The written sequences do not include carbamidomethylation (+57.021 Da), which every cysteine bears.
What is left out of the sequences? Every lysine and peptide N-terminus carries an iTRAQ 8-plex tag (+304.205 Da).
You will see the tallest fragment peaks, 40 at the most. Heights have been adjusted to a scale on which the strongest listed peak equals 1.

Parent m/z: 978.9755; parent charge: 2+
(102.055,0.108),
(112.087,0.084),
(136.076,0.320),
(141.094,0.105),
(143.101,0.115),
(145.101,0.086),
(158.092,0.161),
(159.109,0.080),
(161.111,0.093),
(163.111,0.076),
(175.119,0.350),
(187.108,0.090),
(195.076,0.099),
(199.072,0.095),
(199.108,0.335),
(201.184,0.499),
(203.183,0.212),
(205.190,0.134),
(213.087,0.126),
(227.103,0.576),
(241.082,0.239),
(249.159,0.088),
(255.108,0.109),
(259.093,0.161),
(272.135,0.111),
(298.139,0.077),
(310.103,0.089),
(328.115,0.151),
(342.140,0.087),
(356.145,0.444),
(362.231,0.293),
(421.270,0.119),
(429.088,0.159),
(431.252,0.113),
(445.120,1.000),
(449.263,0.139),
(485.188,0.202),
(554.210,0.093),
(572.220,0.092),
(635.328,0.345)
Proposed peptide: GSADPEEESVLYSNR, probability 0.90
Mods: only the fixed ones | Mass error: -0.8 ppm | Explained intensity: 37% | Bonds covered: 4 of 14 | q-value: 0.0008 | Neutral mass: 1955.936 Da | Order not shown by the fragments: A3-D4, P5-N14
Marked peaks:
immonium E: 102.055
immonium R-NH3: 112.087
immonium Y: 136.076
y1-NH3: 158.092
y1: 175.119
y2-NH3: 272.135
PEE internal: 356.145
b1: 362.231
a2: 421.270
b2-H2O: 431.252
b2: 449.263
PEEE internal: 485.188
PEEES internal: 572.220
b4: 635.328

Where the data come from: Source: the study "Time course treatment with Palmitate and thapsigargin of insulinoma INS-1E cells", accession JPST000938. Material from Rattus rattus was analysed. Experimental condition: material: INS-1E insulinoma cells; strain: INS-1E. Digestion of the proteins employed trypsin. Run on LTQ Orbitrap Velos, fragmented with HCD.